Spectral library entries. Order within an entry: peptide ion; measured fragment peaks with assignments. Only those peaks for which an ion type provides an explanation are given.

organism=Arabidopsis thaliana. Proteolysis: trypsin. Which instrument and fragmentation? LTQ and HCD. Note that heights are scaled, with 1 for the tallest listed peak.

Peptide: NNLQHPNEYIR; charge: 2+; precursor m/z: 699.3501
110.0714 0.24 immonium H
136.0755 0.12 immonium Y
175.1187 0.28 y1
212.0661 0.12 b2-NH3
229.0928 0.70 b2
325.1494 0.10 b3-NH3
342.1765 0.42 b3
464.7352 0.13 y7^2+
470.2356 0.12 b4
579.2980 0.11 a5
603.2875 0.14 b10-H2O^2+
607.2933 0.20 b5
690.8347 0.27 prec-NH3^2+
791.4026 1.00 y6
928.4604 0.52 y7
1056.5193 0.21 y8
Assignment confidence: very strong, 99%

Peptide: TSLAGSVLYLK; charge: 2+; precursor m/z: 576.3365
129.1020 0.67 y1-H2O
130.0861 0.27 y1-NH3
136.0754 1.00 immonium Y
147.1127 0.59 y1
161.0918 0.58 a2
189.0864 0.62 b2
216.0975 0.92 internal AGS
254.1492 0.59 internal SLA-H2O
272.1595 0.28 internal SLA
284.1613 0.77 b3-H2O
302.1704 0.24 b3
329.1839 0.24 internal SLAG
423.2604 0.25 y3
779.4636 0.70 y7
850.5002 0.93 y8
963.5893 0.23 y9
Assignment confidence: very strong, 99%